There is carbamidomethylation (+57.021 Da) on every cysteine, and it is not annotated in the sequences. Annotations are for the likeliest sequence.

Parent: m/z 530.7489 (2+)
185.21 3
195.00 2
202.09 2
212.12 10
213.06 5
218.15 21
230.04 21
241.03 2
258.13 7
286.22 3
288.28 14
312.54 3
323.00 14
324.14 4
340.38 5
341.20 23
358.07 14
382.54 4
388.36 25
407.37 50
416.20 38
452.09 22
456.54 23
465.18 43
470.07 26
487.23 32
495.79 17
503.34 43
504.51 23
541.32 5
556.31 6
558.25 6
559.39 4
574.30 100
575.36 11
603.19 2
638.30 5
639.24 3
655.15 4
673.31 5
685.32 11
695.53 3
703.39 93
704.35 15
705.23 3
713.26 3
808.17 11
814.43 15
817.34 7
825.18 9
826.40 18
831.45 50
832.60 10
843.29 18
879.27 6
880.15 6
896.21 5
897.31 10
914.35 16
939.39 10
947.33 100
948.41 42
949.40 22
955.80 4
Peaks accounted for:
a2 202.09
b2-18 212.12
y2 218.15
b2 230.04
b3-17 341.20
b3 358.07
y4 388.36
y8-18^2 407.37
y8^2 416.20
b4-17 470.07
b4 487.23
y5 503.34
b5-17 541.32
y6-18 556.31
b5 558.25
y6 574.30
y6 isotope 575.36
b6-18 655.15
b6 673.31
y7-18 685.32
y7 703.39
y7 isotope 704.35
b7-17 713.26
y8-17 814.43
b8-17 826.40
y8 831.45
y8 isotope 832.60
b8 843.29
b9-17 897.31
b9 914.35
Sequence: DNQEADGLAK, 0.99
Formula: C42H69N13O19; Theoretical neutral mass: 1059.4833 Da; Error: -0.0 ppm; Share of listed intensity explained: 61%; Bonds covered: 7 of 9; Taxon: Bacillus subtilis; Residues the ladder does not order: D1-N2, G7-L8

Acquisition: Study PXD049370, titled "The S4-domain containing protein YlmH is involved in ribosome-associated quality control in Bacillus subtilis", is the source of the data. Origin (species): Bacillus subtilis subsp. subtilis str. 168. Conditions of this sample: strain: 168; material: cells; medium: LB; extract: anti-FLAG affinity pull-down, in-gel tryptic digest. The proteins were cleaved with trypsin. Data acquired on Q Exactive Plus. The fragment scans are low resolution (about ±0.5 m/z).